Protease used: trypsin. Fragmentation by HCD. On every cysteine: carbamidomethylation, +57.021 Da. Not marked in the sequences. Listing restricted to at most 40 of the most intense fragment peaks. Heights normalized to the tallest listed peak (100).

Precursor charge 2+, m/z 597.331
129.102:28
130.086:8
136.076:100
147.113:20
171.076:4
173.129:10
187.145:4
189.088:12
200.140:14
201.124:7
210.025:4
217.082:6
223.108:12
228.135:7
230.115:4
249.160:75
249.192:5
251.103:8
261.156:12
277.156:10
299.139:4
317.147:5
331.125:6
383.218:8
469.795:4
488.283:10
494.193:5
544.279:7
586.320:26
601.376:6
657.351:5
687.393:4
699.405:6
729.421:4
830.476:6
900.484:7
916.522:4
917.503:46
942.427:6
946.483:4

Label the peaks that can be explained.
147.113 -> y1, 261.156 -> y2, 488.283 -> y4, 601.376 -> y5, 729.421 -> y6, 830.476 -> y7, 917.503 -> y8, 277.156 -> b2, 129.102 -> y1-H2O, 130.086 -> y1-NH3, 900.484 -> y8-NH3, 249.160 -> a2, 171.076 -> int. ST-H2O, 173.129 -> int. IS-CO, 189.088 -> int. ST, 200.140 -> int. LN-CO, 201.124 -> int. IS, 228.135 -> int. LN, 230.115 -> int. TQ, 317.147 -> int. STQ, 136.076 -> imm Y

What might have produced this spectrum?
YISTQLNINK
Probability: 99%